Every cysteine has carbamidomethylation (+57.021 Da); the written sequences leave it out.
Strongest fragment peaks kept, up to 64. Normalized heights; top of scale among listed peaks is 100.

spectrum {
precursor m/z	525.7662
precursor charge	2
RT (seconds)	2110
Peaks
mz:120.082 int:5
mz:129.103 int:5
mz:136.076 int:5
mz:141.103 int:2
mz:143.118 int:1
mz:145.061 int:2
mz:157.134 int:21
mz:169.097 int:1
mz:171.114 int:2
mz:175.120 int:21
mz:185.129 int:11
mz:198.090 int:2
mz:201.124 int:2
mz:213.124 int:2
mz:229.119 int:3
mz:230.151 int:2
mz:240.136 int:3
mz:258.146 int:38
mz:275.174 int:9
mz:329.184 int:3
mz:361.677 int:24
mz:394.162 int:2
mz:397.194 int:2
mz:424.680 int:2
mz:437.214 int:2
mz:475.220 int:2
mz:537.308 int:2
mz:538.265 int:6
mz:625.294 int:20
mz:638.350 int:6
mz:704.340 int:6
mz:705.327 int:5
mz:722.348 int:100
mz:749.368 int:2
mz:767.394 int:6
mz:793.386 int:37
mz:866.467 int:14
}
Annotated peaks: 175.120 [y1 +R] | 437.214 [y3 +FD] | 538.265 [y4 +T] | 625.294 [y5 +S] | 722.348 [y6 +P] | 361.677 [y6++] | 793.386 [y7 +A] | 397.194 [y7++] | 145.061 [b2 +SG] | 258.146 [b3 +I] | 329.184 [b4 +A] | 704.340 [y6-H2O] | 705.327 [y6-NH3] | 240.136 [b3-H2O] | 230.151 [a3] | 141.103 [AP-CO internal] | 143.118 [GI-CO internal] | 157.134 [IA-CO internal] | 169.097 [AP internal] | 171.114 [GI internal] | 185.129 [IA internal] | 120.082 [imm(F)]
Proposed peptide: SGIAPSTFDR
Reliability: near certain
Chemical formula: C45H71N13O16
Theoretical neutral mass: 1049.5142 Da
Bond coverage: 7 of 9
From protein: Hypothetical transglycosylase (BruAb2_0070, Q57A13)
Order not fixed by the main ion series: S1-G2, F8-D9

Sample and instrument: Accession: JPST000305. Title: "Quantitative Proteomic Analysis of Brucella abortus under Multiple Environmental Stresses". Species: Brucella abortus. Experimental condition: strain: 104-M; material: cells. Digestion protease: trypsin. Measurements were performed with Q Exactive as the instrument.